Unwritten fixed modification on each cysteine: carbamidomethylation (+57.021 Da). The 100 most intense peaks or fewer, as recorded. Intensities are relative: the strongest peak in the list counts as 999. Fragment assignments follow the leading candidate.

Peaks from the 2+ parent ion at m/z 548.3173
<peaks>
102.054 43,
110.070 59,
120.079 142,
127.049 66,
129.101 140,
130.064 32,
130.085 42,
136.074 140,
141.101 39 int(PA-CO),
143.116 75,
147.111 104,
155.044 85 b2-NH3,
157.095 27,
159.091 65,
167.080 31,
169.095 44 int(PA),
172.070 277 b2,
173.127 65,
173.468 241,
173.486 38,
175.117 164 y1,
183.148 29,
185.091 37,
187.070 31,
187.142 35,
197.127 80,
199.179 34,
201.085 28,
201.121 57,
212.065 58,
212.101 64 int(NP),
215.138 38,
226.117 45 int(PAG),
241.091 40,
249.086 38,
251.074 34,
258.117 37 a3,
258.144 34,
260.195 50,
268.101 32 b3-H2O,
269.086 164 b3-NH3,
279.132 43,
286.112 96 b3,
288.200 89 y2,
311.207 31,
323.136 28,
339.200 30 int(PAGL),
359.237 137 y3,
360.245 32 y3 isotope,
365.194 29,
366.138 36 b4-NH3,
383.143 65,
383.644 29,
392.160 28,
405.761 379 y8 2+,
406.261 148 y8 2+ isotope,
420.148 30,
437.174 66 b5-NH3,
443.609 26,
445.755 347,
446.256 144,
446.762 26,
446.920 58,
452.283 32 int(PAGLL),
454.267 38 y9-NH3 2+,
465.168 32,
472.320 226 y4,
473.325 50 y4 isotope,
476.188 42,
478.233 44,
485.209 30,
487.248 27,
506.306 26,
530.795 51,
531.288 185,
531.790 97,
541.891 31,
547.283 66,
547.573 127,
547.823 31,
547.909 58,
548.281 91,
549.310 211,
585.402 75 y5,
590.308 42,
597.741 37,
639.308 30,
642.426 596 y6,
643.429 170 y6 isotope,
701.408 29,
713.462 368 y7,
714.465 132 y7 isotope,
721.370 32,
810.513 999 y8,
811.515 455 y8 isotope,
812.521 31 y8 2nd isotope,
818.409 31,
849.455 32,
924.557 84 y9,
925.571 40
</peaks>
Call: GNNPAGLLALR
Estimated probability: 0.99
Also possible: none
Calculated monoisotopic mass: 1094.6196 Da; Precursor mass error: +0.4 ppm; Backbone bonds with an ion: 9 of 10; Residues the ladder does not order: G1-N2

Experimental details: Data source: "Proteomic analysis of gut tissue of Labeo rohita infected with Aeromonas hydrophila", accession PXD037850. Species of origin: Labeo rohita. Proteins were digested with trypsin. The spectra come from Orbitrap Fusion, and fragmentation was by HCD.